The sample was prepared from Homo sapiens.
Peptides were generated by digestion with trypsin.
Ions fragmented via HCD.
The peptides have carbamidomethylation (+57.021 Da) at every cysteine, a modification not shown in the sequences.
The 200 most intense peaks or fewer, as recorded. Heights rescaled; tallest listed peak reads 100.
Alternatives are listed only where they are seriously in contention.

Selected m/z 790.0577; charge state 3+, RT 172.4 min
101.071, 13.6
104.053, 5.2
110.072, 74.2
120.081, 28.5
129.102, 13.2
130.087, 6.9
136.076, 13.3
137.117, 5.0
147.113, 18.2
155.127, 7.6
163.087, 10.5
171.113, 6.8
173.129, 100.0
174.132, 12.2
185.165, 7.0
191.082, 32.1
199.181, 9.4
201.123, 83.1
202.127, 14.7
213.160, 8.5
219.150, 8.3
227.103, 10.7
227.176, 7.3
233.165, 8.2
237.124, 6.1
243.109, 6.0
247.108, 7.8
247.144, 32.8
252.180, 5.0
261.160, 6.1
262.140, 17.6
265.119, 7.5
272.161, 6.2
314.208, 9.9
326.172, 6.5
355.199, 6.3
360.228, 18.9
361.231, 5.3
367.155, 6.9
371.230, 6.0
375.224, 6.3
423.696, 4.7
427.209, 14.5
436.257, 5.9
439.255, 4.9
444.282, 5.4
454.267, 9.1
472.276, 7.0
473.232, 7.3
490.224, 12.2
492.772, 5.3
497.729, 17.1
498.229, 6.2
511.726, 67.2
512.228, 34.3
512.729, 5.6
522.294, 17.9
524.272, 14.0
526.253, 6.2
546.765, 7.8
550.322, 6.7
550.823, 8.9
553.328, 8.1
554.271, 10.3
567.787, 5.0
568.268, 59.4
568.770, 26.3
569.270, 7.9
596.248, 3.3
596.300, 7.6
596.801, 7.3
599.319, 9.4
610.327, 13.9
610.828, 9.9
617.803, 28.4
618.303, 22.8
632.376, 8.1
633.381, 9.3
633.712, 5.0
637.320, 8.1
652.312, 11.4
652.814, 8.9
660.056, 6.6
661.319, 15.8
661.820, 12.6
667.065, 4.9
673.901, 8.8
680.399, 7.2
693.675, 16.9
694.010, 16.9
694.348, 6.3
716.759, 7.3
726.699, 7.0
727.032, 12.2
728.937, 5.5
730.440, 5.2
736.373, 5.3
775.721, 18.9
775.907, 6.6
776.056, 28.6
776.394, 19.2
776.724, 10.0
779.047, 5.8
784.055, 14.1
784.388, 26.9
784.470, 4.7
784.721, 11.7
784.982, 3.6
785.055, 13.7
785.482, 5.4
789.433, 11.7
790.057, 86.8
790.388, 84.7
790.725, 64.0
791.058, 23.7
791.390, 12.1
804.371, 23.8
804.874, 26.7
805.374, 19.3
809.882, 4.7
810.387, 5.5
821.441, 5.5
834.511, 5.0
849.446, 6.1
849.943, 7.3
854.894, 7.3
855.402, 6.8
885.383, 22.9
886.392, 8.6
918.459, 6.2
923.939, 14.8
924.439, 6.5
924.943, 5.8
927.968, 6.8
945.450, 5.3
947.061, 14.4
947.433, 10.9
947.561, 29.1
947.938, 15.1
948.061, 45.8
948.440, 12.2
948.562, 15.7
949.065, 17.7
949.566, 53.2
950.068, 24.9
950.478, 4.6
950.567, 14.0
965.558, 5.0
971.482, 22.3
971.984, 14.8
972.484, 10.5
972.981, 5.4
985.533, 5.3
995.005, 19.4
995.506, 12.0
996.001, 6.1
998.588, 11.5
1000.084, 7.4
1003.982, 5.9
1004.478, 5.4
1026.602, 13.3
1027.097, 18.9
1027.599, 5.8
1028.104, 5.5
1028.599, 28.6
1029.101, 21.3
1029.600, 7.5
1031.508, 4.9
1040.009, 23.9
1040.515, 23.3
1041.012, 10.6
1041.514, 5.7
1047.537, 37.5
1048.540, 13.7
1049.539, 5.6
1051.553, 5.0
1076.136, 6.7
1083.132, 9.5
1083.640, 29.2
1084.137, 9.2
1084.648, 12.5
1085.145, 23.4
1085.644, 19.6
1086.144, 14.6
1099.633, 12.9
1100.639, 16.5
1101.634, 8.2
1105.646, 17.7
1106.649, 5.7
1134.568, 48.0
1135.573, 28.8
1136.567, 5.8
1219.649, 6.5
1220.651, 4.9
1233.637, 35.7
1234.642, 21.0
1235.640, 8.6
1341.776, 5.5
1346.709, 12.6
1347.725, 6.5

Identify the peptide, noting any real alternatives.
1. [Carbamyl]-FVHSENQHLVSPEALDFLDK | 99%

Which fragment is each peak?
147.11: y1; 262.14: y2; 375.22: y3; 522.29: y4; 637.32: y5; 821.44: y7; 950.48: y8; 1047.54: y9; 524.27: y9^2; 1134.57: y10; 567.79: y10^2; 1233.64: y11; 1346.71: y12; 927.97: y16^2; 971.48: y17^2; 1040.01: y18^2; 693.68: y18^3; 726.70: y19^3; 191.08: b1; 427.21: b3; 885.38: b7; 511.73: b8^2; 568.27: b9^2; 617.80: b10^2; 661.32: b11^2; 809.88: b14^2; 923.94: b16^2; 129.10: y1-H2O; 130.09: y1-NH3; 1031.51: y18-NH3^2; 652.31: b11-H2O^2; 163.09: a1; 784.06: prec-H2O^3; 784.39: prec-NH3^3; 790.06: prec^3; 526.25: internal PEALD; 101.07: imm(Q); 110.07: imm(H); 120.08: imm(F); 512.23: b8^2 M+1; 512.73: b8^2 M+2; 568.77: b9^2 M+1; 569.27: b9^2 M+2; 618.30: b10^2 M+1; 652.81: b11-H2O^2 M+1; 661.82: b11^2 M+1; 694.01: y18^3 M+1; 694.35: y18^3 M+2; 727.03: y19^3 M+1; 784.72: prec-NH3^3 M+1; 785.06: prec-NH3^3 M+2; 790.39: prec^3 M+1; 790.73: prec^3 M+2; 791.06: prec^3 M+3; 810.39: b14^2 M+1; 886.39: b7 M+1; 924.44: b16^2 M+1; 924.94: b16^2 M+2; 971.98: y17^2 M+1; 972.48: y17^2 M+2; 972.98: y17^2 M+3; 1040.52: y18^2 M+1; 1041.01: y18^2 M+2; 1041.51: y18^2 M+3; 1048.54: y9 M+1; 1049.54: y9 M+2; 1135.57: y10 M+1; 1136.57: y10 M+2; 1234.64: y11 M+1; 1235.64: y11 M+2